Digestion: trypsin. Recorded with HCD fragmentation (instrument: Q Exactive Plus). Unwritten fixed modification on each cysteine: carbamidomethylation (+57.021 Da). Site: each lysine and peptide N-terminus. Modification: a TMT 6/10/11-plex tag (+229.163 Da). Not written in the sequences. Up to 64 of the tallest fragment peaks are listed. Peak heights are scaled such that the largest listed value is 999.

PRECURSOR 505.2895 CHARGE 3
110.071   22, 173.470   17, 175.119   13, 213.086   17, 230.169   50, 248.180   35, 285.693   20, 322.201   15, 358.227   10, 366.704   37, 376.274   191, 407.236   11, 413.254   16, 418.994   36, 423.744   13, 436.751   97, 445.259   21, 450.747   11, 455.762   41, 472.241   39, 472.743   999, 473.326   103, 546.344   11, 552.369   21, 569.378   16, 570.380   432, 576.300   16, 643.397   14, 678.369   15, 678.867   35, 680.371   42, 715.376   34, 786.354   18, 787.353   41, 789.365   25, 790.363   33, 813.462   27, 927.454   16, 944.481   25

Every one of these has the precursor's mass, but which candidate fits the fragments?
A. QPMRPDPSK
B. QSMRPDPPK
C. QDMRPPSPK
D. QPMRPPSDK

Answer: B (QSMRPDPPK).

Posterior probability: 0.99
What each peak is: 376.274 -> y1+ | 473.326 -> y2+ | 570.380 -> y3+ | 285.693 -> y3++ | 358.227 -> b1+ | 445.259 -> b2+ | 576.300 -> b3+ | 366.704 -> b4++ | 944.481 -> b6+ | 472.743 -> b6++ | 552.369 -> y3-H2O+ | 715.376 -> b4-NH3+ | 927.454 -> b6-NH3+ | 213.086 -> internal-PD | 230.169 -> cleaved tag